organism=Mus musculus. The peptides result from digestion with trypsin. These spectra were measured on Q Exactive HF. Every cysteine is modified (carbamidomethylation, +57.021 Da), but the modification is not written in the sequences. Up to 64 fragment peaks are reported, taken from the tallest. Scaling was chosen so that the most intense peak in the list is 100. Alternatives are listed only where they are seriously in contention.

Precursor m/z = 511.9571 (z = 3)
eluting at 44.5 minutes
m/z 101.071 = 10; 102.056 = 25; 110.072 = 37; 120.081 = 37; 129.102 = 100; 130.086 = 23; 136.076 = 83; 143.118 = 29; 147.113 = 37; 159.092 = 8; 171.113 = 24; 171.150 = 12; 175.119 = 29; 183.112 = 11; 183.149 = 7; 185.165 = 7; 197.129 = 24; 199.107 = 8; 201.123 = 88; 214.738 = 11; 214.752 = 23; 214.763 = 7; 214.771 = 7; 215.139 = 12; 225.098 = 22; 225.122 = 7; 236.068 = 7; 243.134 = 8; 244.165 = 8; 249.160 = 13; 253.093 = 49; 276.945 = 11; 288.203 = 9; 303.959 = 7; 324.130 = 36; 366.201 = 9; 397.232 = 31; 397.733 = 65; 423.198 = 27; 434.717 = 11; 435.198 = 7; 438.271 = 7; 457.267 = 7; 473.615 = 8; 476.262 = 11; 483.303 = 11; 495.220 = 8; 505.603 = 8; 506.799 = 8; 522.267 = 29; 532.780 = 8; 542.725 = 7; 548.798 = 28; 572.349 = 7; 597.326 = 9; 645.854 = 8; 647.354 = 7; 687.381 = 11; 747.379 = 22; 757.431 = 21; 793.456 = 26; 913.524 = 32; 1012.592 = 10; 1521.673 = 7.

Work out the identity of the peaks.
147.11 [y1 +K], 244.17 [y2 +P], 171.11 [y3++ +P], 438.27 [y4 +P], 757.43 [y6 +YR], 913.52 [y8 +GV], 457.27 [y8++], 1012.59 [y9 +V], 506.80 [y9++], 473.62 [y13+++], 253.09 [b2 +DH], 324.13 [b3 +A], 423.20 [b4 +V], 522.27 [b5 +V], 548.80 [b10++], 597.33 [b11++ +P], 645.85 [b12++ +P], 129.10 [y1-H2O], 130.09 [y1-NH3], 225.10 [a2], 476.26 [internal GVYR], 110.07 [imm. H], 136.08 [imm. Y]

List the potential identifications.
DHAVVVGVYRPPPK
Match confidence: 99%
Other contenders: none